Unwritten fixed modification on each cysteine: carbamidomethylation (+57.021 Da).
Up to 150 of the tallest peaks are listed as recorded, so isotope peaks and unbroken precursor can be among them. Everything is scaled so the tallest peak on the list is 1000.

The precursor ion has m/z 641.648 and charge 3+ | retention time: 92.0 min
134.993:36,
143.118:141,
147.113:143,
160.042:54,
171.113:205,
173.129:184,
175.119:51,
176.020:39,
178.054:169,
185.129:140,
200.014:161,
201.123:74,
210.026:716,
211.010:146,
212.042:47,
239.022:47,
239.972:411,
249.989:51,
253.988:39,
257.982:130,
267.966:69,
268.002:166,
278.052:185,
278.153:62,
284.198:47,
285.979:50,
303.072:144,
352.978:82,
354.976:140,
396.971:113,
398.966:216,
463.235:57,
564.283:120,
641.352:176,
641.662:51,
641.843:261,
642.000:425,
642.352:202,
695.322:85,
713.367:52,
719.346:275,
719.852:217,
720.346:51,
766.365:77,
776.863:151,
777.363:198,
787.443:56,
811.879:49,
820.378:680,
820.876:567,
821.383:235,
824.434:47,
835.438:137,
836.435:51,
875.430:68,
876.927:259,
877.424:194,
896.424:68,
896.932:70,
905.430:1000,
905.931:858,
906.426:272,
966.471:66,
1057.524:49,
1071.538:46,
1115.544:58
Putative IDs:
  IGLSDGERESLAMTGGAMK - confident, 99%
Mods: none | Theoretical neutral mass: 1921.9237 Da | Matched intensity: 56% | Backbone bonds with an ion: 12 of 18 | Measured neutral mass: 1921.922 Da
Explained peaks:
- y18++, 905.430
- y18++ M+1, 905.931
- y16++, 820.378
- y16++ M+1, 820.876
- y14++, 719.346
- y18++ M+2, 906.426
- y17++, 876.927
- y16++ M+2, 821.383
- y14++ M+1, 719.852
- b2, 171.113
- y15++ M+1, 777.363
- y17++ M+1, 877.424
- internal LS-CO, 173.129
- y15++, 776.863
- y1, 147.113
- a2, 143.118
- internal LA, 185.129
- y6, 564.283
- y7, 695.322
- y8, 766.365
- internal LS, 201.123
- y18-H2O++ M+1, 896.932
- y18-H2O++, 896.424
- y10, 966.471
- y2, 278.153
- y5, 463.235
- b3, 284.198

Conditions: For digestion, trypsin was used. Instrument | Q Exactive.